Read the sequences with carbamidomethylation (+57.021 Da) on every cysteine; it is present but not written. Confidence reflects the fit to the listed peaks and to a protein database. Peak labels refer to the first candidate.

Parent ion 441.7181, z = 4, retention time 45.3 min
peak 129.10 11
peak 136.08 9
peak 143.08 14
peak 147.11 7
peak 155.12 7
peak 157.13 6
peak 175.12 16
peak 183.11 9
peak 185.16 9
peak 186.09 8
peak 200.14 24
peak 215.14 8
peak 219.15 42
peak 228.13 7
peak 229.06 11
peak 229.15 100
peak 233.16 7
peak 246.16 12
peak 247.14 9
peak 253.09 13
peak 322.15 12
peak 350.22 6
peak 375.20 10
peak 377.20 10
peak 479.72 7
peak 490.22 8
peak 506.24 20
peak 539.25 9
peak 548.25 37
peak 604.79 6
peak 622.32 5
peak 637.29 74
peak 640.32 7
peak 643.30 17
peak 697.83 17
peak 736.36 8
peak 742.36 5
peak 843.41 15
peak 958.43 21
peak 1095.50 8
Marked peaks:
m/z 175.12: y1
m/z 246.16: y2
m/z 377.20: y3
m/z 506.24: y4
m/z 643.30: y5
m/z 322.15: y5 2+
m/z 742.36: y6
m/z 843.41: y7
m/z 958.43: y8
m/z 479.72: y8 2+
m/z 1095.50: y9
m/z 548.25: y9 2+
m/z 604.79: y10 2+
m/z 640.32: y11 2+
m/z 697.83: y12 2+
m/z 143.08: b2
m/z 539.25: b6-NH3
Top candidate: AANLDAIHDTVHEMAR
Conf.: 0.99
Next best: none in contention
Modified residues: none
Mass error: +0.7 ppm
Explained intensity: 37%
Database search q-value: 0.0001

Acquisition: Experimental condition: organism: human gut metagenome; material: feces; clinical group: healthy; extract: protein fraction from sequential DNA/RNA/protein extraction, in-gel tryptic digest. Peptides were produced with trypsin as the protease. The measurements were made on Q Exactive HF.